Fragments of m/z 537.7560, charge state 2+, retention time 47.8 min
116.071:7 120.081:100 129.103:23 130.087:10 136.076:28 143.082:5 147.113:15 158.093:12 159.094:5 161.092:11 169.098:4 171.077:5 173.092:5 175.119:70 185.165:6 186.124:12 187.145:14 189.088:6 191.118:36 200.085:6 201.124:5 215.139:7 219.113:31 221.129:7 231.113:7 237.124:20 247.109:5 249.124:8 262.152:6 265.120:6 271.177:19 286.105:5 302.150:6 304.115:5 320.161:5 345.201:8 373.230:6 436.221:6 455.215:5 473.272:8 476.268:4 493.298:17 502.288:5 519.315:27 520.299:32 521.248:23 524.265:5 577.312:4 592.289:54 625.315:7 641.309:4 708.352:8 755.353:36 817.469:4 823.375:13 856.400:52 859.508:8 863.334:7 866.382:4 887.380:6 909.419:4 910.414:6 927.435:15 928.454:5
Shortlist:
1) FATYASQMR - almost certain, 99%
Formula: C47H71N13O14S | Mass error: +1.0 ppm | Matched intensity: 57% | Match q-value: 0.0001 | Source protein: RRM domain-containing protein (A0A8R2R2N6) | Taxon: Bombyx mori | Stretches of unproven order: S6-M8
Annotation:
116.071 7 n/a
120.081 100 imm. F
129.103 23 n/a
130.087 10 n/a
136.076 28 imm. Y
143.082 5 n/a
147.113 15 n/a
158.093 12 y1-NH3
159.094 5 n/a
161.092 11 n/a
169.098 4 n/a
171.077 5 n/a
173.092 5 AT internal
175.119 70 y1
185.165 6 n/a
186.124 12 n/a
187.145 14 n/a
189.088 6 n/a
191.118 36 a2
200.085 6 n/a
201.124 5 n/a
215.139 7 n/a
219.113 31 b2
221.129 7 n/a
231.113 7 n/a
237.124 20 TY-CO internal
247.109 5 TY-H2O internal
249.124 8 n/a
262.152 6 n/a
265.120 6 TY internal
271.177 19 n/a
286.105 5 n/a
302.150 6 b3-H2O
304.115 5 n/a
320.161 5 b3
345.201 8 n/a
373.230 6 n/a
436.221 6 n/a
455.215 5 y8-H2O^2
473.272 8 n/a
476.268 4 n/a
493.298 17 n/a
502.288 5 n/a
519.315 27 n/a
520.299 32 n/a
521.248 23 y4
524.265 5 n/a
577.312 4 n/a
592.289 54 y5
625.315 7 n/a
641.309 4 n/a
708.352 8 n/a
755.353 36 y6
817.469 4 n/a
823.375 13 n/a
856.400 52 y7
859.508 8 n/a
863.334 7 n/a
866.382 4 n/a
887.380 6 n/a
909.419 4 y8-H2O
910.414 6 y8-NH3
927.435 15 y8
928.454 5 n/a
Probably mixed in: TSDM(+15.99)TFMAR, charge 2, m/z 538.23; its peaks: b2 = 189.088, b3 = 304.115, y4 = 524.265, y5 = 625.315, y7 = 887.380

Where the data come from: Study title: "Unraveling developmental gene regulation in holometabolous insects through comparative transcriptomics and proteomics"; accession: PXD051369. Sample organism: Bombyx mori. Proteins were proteolysed with trypsin. Instrument: Orbitrap Exploris 480, HCD.